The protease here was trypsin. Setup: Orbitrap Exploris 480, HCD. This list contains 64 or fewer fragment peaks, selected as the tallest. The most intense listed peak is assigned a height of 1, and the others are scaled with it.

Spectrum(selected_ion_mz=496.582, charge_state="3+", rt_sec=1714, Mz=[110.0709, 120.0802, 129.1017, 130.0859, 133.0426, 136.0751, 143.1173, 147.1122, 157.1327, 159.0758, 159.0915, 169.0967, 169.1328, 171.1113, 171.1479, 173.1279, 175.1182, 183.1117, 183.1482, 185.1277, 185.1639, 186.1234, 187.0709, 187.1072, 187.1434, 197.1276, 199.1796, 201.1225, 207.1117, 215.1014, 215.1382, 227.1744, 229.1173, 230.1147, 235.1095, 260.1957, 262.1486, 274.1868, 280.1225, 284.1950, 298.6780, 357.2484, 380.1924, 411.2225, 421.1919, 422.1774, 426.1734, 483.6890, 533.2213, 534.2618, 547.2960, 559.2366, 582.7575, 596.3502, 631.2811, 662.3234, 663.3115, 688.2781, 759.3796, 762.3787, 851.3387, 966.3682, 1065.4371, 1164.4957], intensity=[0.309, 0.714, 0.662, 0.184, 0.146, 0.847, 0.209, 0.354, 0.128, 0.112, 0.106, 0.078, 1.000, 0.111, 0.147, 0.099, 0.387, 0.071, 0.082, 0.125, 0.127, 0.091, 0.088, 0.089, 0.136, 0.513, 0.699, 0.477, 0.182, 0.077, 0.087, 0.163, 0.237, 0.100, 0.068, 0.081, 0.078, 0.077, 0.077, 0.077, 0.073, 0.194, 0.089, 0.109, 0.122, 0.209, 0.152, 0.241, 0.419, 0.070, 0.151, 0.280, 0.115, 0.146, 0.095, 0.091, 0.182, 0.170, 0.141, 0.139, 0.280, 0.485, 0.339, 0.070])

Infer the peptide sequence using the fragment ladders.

Since the precursor at m/z 496.582 has charge 3+, its neutral mass is 1486.724 Da.

In the y series, reading runs from the C-terminus and begins at water plus a proton (19.018):
y1 175.1182: +156.1004 = R
y2 262.1486: +87.0304 = S
y3 422.1774: +160.0288 = C(+57.02)
y4 559.2366: +137.0592 = H
y5 688.2781: +129.0415 = E
y6 851.3387: +163.0606 = Y
y7 966.3682: +115.0295 = D
y8 1065.4371: +99.0689 = V
y9 1164.4957: +99.0586 = V
MH+ - last y ion: 323.24 = an unresolved gap

The steps fix [323.24 Da]VVDYEHC(cam)SR, where a mass stands for residues that they leave open.

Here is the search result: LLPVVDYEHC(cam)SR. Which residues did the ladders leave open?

Gap 323.24 -> LLP (323.221)
Its calculated mass is 1486.724 Da, and the precursor gives 1486.724.

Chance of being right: 99%
Fragment assignments: imm Y (136.0751), a_2 (199.1796), y_7 (966.3682), y_8^2+ (533.2213), y_1 (175.1182), y_8 (1065.4371), imm H (110.0709), y_4 (559.2366), y_6 (851.3387), y_7^2+ (483.6890), y_3 (422.1774), y_5 (688.2781), b_2 (227.1744), y_6^2+ (426.1734), imm C(cam) (133.0426), y_10^3+ (421.1919), y_9^2+ (582.7575), int(PVVD) (411.2225), y_10^2+ (631.2811), y_2 (262.1486), y_4^2+ (280.1225), y_9 (1164.4957)